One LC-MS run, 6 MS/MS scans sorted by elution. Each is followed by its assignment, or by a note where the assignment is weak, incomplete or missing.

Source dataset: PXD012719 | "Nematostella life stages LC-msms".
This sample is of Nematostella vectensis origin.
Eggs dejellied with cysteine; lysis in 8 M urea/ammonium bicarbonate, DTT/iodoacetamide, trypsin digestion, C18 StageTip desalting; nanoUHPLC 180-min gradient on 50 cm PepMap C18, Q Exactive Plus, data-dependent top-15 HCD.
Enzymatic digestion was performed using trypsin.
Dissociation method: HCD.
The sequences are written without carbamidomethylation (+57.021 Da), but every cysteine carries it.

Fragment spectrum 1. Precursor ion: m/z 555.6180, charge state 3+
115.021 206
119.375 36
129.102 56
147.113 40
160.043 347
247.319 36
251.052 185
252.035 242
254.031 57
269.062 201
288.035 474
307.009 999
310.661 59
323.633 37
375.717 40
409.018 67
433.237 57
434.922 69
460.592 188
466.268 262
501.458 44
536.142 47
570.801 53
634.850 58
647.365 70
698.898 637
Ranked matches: unassigned

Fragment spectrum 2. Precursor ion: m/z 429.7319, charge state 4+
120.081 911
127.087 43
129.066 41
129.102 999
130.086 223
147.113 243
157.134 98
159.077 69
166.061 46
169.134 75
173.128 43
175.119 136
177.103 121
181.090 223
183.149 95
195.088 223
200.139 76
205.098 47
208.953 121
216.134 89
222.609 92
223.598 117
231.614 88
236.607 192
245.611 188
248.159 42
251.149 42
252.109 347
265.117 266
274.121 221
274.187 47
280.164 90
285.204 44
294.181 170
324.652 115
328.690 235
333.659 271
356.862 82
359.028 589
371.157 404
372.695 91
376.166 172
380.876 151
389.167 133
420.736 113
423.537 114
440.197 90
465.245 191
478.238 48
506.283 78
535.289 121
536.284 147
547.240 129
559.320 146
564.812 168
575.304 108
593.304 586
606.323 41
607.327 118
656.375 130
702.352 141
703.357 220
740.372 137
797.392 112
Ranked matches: unknown

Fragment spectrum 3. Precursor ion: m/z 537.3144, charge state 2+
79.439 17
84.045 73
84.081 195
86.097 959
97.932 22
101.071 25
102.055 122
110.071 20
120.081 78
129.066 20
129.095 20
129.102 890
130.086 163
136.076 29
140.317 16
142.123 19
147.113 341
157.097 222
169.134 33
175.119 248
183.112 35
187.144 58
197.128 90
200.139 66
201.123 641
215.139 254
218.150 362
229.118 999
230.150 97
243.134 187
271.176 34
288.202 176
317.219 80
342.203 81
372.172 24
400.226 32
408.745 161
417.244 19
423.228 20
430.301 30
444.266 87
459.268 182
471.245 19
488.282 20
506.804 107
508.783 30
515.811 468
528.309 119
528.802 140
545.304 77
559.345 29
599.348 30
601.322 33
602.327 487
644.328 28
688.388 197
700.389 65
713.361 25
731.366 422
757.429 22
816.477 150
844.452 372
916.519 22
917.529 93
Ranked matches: none found

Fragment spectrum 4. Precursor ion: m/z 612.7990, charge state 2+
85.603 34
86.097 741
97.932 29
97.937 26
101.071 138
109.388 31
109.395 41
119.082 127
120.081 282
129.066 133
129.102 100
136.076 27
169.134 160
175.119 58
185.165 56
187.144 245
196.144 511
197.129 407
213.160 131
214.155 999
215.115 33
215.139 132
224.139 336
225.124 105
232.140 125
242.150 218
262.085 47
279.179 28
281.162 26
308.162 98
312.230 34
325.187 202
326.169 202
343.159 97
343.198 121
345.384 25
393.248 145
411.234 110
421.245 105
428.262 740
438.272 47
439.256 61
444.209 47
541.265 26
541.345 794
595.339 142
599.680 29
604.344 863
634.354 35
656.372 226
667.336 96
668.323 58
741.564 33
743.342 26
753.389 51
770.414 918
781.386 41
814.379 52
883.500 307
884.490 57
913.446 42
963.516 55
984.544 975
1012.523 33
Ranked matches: no reliable match

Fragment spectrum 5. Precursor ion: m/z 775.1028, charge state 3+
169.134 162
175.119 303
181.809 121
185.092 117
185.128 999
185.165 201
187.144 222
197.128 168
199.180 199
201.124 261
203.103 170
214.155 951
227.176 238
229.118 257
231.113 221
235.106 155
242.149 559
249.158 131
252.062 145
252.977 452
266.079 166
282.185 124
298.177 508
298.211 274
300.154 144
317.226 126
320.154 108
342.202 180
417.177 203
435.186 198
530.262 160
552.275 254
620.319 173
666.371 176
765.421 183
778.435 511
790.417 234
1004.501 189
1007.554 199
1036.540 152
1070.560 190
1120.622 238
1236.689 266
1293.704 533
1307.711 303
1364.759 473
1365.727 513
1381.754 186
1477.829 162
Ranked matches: unknown

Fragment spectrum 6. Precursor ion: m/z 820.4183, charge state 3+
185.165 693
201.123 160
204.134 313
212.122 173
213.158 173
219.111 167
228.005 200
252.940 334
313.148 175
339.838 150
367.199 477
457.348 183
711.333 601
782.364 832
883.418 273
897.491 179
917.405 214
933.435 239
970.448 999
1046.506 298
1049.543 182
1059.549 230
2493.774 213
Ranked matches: no peptide assigned